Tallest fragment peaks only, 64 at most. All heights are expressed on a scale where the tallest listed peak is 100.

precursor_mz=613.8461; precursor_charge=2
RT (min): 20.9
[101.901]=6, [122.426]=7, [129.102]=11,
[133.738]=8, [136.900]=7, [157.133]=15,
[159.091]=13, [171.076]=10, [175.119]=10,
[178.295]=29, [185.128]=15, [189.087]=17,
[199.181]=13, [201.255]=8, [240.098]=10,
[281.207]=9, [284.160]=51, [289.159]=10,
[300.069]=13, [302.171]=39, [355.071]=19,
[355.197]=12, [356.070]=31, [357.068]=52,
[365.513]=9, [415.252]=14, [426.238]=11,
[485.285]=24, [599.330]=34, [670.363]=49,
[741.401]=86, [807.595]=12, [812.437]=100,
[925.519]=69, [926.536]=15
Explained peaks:
internal-LA-CO: 157.133
b2-H2O: 171.076
y1: 175.119
internal-LA: 185.128
b2: 189.087
b3-H2O: 284.160
y3: 289.159
b3: 302.171
b4: 415.252
y5: 485.285
y6: 599.330
y7: 670.363
y8: 741.401
y9: 812.437
y10: 925.519
Suggested sequence: TSILAAANPVGGR
Chance of being right: 0.99
Modifications: none; Formula: C52H91N17O17; Calculated mass: 1225.6779 Da; Share of listed intensity explained: 65%; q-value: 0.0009; Residues whose order the peaks leave open: T1-S2, P9-V10

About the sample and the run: Sampled organism(s): Xenopus laevis. Sample conditions: material: egg extract replicating chromatin; fraction: band 06. Digestion of the proteins employed trypsin. The measurements were made on Orbitrap Fusion Lumos.